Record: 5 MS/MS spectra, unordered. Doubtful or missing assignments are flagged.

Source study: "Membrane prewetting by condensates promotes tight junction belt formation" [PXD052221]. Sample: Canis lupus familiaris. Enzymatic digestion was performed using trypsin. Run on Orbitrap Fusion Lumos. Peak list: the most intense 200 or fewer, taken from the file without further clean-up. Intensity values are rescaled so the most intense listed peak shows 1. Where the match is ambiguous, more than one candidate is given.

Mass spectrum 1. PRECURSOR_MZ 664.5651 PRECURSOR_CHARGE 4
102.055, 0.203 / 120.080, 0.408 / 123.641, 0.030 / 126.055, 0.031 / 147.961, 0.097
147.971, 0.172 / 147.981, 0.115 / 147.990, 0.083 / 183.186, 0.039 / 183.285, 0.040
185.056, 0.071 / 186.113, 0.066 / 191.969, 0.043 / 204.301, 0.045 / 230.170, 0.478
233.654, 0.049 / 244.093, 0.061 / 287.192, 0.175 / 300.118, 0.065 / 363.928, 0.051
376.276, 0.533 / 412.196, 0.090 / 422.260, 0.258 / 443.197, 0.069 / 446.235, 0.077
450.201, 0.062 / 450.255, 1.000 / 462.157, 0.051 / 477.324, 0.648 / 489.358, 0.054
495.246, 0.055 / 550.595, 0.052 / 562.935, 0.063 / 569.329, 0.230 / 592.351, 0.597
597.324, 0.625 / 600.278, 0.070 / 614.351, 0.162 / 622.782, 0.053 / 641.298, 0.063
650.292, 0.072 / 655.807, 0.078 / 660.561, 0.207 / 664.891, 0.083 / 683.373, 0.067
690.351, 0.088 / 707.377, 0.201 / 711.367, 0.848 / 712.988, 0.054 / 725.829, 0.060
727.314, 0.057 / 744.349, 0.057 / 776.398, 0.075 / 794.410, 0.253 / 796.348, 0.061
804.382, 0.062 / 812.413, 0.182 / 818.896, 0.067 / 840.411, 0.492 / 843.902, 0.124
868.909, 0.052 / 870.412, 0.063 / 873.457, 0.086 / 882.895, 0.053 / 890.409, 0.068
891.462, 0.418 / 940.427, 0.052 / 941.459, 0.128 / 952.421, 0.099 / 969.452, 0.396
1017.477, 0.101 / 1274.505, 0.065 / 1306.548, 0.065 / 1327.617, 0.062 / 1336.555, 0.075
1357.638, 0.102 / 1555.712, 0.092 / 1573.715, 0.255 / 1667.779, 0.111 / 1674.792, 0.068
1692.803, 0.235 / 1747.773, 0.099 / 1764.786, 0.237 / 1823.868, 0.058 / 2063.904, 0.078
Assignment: [+229.1629]-GYFNEELSEILSDPSDDTK[+229.1629] with a calcium ion in place of two protons (+37.947 Da) (unlocalised) (probable)
Labelled peaks:
E immonium: 102.055
F immonium: 120.080
whole tag: 230.170
int. NE: 244.093
b1: 287.192
int. PSD: 300.118
y1: 376.276
a2: 422.260
y6++: 446.235
b2: 450.255
y2: 477.324
a3: 569.329
y3: 592.351
b3: 597.324
y9++: 622.782
a4: 683.373
y4-NH3: 690.351
y4: 707.377
b4: 711.367
y5-H2O: 776.398
y5: 794.410
a5: 812.413
b5: 840.411
y13++: 843.902
y6-H2O: 873.457
y6: 891.462
a6: 941.459
b6-NH3: 952.421
b6: 969.452
y10: 1357.638
y12-H2O: 1555.712
y12: 1573.715
b13-NH3: 1747.773
b13: 1764.786
b16: 2063.904

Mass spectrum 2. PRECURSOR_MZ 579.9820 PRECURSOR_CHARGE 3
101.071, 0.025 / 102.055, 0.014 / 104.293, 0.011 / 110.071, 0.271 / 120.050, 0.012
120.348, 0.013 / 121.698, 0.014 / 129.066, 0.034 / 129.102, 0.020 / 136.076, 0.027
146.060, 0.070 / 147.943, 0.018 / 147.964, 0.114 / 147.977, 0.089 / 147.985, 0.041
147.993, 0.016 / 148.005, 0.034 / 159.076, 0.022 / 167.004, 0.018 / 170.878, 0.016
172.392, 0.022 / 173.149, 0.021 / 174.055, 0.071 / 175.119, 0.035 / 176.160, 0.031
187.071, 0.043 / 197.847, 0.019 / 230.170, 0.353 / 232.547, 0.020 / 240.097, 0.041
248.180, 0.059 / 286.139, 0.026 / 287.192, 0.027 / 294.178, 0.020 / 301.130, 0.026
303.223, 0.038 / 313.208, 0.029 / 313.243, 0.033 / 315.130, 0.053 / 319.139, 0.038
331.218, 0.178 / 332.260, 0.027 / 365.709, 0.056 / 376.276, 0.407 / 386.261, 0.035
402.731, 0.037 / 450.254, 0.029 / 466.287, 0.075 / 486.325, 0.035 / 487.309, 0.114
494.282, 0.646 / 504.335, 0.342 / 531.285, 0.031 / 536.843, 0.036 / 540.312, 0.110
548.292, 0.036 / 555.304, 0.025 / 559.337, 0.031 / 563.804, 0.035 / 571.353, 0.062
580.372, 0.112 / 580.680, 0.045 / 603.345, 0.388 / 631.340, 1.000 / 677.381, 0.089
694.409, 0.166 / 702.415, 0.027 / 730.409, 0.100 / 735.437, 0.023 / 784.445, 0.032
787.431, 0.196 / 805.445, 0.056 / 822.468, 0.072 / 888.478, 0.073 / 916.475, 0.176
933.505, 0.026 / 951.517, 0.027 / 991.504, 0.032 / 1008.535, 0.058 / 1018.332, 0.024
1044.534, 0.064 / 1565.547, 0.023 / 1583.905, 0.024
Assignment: [+229.1629]-TYHVGEQW[+3.9949]QK[+229.1629] (probable)
Labelled peaks:
Q immonium: 101.071
E immonium: 102.055
H immonium: 110.071
Y immonium: 136.076
int. GE-CO: 159.076
int. GE: 187.071
whole tag: 230.170
int. VGE: 286.139
int. YH: 301.130
a1: 303.223
int. GEQ: 315.130
int. QW[+3.9949]: 319.139
b1: 331.218
b4++: 365.709
y1: 376.276
a2: 466.287
y2-H2O: 486.325
y2-NH3: 487.309
b2: 494.282
y2: 504.335
a3: 603.345
b3: 631.340
y3-NH3: 677.381
y3: 694.409
a4: 702.415
b4: 730.409
b5: 787.431
y4-NH3: 805.445
y4: 822.468
a6: 888.478
b6: 916.475
y5-H2O: 933.505
y5: 951.517
y6-NH3: 991.504
y6: 1008.535
b7: 1044.534

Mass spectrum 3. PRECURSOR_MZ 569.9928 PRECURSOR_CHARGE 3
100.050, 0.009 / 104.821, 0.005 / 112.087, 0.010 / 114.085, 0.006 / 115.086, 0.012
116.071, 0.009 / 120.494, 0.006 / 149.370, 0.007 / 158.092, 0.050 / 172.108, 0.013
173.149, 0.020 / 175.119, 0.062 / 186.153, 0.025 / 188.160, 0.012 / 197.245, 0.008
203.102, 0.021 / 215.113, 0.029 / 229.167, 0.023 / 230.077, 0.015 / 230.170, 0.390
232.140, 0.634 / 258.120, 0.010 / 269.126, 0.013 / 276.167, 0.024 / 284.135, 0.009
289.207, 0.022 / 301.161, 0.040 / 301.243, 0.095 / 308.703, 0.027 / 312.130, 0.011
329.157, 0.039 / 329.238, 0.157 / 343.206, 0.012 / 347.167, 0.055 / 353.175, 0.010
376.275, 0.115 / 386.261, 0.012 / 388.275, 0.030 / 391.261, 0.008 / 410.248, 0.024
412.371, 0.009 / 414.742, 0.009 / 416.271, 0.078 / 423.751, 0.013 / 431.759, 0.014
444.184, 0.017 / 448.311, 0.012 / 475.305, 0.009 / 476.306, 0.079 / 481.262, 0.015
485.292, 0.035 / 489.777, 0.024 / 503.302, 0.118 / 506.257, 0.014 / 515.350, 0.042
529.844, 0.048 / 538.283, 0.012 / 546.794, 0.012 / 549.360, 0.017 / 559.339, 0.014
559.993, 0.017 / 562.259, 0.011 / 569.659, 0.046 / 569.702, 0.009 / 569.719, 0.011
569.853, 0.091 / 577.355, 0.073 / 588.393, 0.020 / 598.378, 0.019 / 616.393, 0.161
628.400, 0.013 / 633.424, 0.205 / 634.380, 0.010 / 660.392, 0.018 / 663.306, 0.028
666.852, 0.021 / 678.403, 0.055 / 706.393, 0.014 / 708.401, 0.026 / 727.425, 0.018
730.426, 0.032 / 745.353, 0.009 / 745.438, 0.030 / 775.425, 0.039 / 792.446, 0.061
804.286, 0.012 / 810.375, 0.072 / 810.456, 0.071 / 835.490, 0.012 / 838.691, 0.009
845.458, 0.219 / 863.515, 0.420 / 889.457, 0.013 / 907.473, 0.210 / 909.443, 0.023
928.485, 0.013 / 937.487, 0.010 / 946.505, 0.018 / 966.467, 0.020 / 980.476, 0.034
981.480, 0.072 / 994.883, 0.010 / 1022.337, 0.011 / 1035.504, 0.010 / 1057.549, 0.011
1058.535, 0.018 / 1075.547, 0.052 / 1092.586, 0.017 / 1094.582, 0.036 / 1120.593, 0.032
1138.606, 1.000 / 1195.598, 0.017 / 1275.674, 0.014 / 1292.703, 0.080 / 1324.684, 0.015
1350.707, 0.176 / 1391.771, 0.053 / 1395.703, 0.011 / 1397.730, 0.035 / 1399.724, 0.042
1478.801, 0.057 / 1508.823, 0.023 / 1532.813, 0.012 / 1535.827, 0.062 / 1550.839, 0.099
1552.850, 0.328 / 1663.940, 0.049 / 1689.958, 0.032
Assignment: [+229.1629]-SVSLNDTETRK[+229.1629] (confident)
Labelled peaks:
R-NH3 immonium: 112.087
whole tag: 230.170
a1: 289.207
y3-NH3++: 308.703
y1: 376.275
a2: 388.275
b2: 416.271
y5-NH3++: 423.751
a3: 475.305
y6-NH3++: 481.262
b3-H2O: 485.292
y6++: 489.777
b3: 503.302
y2-NH3: 515.350
y7-NH3++: 538.283
y7++: 546.794
a4: 588.393
b4-H2O: 598.378
b4: 616.393
y3: 633.424
b10++: 666.852
b5: 730.426
y4-NH3: 745.438
b6: 845.458
y5: 863.515
b7-H2O: 928.485
b7: 946.505
b8: 1075.547
y7: 1092.586
y9-NH3: 1275.674
y9: 1292.703
y10: 1391.771

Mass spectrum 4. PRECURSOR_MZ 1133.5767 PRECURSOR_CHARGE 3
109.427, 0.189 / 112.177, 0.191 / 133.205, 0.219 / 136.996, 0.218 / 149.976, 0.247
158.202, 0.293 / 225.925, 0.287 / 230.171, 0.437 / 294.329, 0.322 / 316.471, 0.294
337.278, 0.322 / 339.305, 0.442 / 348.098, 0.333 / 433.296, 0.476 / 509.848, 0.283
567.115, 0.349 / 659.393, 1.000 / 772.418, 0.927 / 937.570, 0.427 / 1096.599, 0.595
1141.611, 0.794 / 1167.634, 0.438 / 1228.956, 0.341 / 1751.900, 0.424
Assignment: [+229.1629]-QQQSAPQVAVNGHQQPEAEPQQEPEGK[+229.1629] as its M+1 isotope (possible)
Labelled peaks:
whole tag: 230.171
y2: 433.296
y4: 659.393
b5: 772.418
b8: 1096.599
y8: 1141.611
b9: 1167.634

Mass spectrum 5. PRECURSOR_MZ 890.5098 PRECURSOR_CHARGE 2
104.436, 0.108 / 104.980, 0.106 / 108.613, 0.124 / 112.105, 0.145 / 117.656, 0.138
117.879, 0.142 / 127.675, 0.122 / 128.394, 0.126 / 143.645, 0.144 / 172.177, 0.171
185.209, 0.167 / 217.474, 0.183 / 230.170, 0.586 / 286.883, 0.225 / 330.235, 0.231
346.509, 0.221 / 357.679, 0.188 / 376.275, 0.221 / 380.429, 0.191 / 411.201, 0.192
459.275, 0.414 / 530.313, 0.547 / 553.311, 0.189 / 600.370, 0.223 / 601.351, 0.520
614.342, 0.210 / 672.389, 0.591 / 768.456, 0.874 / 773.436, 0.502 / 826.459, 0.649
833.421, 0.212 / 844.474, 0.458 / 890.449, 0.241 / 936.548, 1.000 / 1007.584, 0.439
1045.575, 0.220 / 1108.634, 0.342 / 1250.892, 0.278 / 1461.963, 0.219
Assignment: [+229.1629]-GATAAATAPAPAAH[+15.9949]K[+229.1629] (likely)
Labelled peaks:
whole tag: 230.170
a2: 330.235
y1: 376.275
b3: 459.275
b4: 530.313
y3: 600.370
b5: 601.351
b6: 672.389
y5: 768.456
b7: 773.436
b8-H2O: 826.459
b8: 844.474
y7: 936.548
y8: 1007.584
y9: 1108.634